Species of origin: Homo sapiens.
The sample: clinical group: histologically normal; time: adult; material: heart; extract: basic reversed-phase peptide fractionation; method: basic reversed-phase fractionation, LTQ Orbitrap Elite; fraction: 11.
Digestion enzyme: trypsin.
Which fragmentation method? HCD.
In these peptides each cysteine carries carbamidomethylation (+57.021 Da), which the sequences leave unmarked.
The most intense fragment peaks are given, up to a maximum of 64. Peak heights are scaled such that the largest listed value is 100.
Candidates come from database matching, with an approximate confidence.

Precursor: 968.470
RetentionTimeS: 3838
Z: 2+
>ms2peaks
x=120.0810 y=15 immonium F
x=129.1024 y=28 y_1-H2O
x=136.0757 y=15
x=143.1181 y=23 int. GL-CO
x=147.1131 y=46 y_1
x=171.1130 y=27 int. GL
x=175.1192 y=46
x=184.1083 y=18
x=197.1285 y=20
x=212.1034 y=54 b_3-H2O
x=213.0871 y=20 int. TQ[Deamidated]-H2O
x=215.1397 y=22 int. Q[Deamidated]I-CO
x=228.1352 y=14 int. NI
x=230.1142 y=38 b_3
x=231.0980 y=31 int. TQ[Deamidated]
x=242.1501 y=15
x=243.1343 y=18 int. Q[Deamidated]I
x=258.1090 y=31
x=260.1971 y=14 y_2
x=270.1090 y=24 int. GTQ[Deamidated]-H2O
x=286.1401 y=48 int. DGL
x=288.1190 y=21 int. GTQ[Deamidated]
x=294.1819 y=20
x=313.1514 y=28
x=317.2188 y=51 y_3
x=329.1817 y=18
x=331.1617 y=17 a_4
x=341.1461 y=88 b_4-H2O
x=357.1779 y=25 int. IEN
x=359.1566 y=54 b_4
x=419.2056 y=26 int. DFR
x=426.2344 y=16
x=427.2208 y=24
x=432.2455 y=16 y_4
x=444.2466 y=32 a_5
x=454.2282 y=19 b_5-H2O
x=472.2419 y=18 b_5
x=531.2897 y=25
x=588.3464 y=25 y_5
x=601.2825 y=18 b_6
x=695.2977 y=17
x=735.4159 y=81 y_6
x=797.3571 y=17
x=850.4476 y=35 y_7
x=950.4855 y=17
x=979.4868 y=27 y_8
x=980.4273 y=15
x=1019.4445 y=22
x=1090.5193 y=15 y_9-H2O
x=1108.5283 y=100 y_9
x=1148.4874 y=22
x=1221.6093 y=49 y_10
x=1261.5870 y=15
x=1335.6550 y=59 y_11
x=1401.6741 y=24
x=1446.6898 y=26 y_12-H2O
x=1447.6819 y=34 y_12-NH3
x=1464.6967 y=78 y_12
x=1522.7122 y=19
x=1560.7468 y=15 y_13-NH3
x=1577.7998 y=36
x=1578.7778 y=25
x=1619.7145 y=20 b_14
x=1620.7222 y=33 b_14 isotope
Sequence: AGTQ[Deamidated]IENIEEDFRDGLK (prob. 0.99)
Monoisotopic mass: 1934.9222 Da | Matched intensity: 73% | Cleavages seen: 14 of 16 | From protein: Alpha-actinin-1 (ACTN1, P12814) | Residues: 48-64 | Taxon: Homo sapiens | Neutral mass: 1934.925 Da | Order not shown by the fragments: A1-T3